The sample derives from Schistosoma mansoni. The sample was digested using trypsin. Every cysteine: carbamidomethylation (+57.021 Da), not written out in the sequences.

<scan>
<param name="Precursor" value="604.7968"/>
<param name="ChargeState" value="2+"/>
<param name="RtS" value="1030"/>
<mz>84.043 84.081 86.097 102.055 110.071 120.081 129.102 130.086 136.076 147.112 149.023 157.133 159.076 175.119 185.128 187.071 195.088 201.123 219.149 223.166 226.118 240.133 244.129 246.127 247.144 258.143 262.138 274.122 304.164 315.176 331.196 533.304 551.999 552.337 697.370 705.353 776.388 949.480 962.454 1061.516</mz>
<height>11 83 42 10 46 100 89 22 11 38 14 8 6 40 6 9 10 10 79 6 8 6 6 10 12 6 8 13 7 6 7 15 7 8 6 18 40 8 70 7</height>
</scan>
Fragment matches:
* 175.12 = y1 +R
* 533.30 = y4 +ETK
* 705.35 = y6 +GD
* 776.39 = y7 +A
* 962.45 = y9 +GE
* 1061.52 = y10 +V
* 247.14 = b2 +FV
* 304.16 = b3 +G
* 219.15 = a2
* 159.08 = internal GE-28
* 187.07 = internal GE
* 84.04 = imm(E-18)
* 84.08 = imm(K-17)
* 102.06 = imm(E)
* 120.08 = imm(F)
Proposed sequence: FVGEAGDETKR (prob. 99%)
Modified residues: none
Theoretical neutral mass: 1207.5833 Da
Precursor error: -3.5 ppm
Share of listed intensity explained: 56%
Cleavages seen: 7 of 10
Protein match: Dolichyl-diphosphooligosaccharide--protein glycosyltransferase subunit 2 (G4LWX4)
Location: 554-564
Precursor neutral mass: 1207.579 Da
Order not fixed by the main ion series: G6-D7, E8-K10